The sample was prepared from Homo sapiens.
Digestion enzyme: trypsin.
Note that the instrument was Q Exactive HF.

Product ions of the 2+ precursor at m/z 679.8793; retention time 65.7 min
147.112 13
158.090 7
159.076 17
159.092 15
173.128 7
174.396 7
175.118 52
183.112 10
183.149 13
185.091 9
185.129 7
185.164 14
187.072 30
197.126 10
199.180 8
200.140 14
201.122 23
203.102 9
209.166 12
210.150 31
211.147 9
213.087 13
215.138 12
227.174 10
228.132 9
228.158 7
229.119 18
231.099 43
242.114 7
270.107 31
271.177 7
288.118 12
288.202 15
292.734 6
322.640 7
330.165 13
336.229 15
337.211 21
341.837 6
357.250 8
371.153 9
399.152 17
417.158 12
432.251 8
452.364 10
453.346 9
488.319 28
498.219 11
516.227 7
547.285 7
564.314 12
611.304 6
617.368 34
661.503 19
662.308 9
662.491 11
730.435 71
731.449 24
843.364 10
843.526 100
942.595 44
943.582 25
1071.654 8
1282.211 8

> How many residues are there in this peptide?
Its length is 12 residues.

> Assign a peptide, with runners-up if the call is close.
GETEVILESILR
Probability correct: 0.99

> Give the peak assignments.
{"158.09": "y1-NH3", "159.08": "a2", "173.13": "int SI-CO", "175.12": "y1", "183.11": "int SI-H2O", "187.07": "b2", "199.18": "int IL-CO", "201.12": "int SI", "203.10": "int ET-CO", "213.09": "int ET-H2O", "227.17": "int IL", "229.12": "int EV", "231.10": "int ET", "270.11": "b3-H2O", "271.18": "y2-NH3", "288.12": "b3", "288.20": "y2", "330.17": "int TEV", "399.15": "b4-H2O", "417.16": "b4", "488.32": "y4", "498.22": "b5-H2O", "516.23": "b5", "611.30": "b6-H2O", "617.37": "y5", "730.44": "y6", "843.53": "y7", "942.60": "y8", "1071.65": "y9"}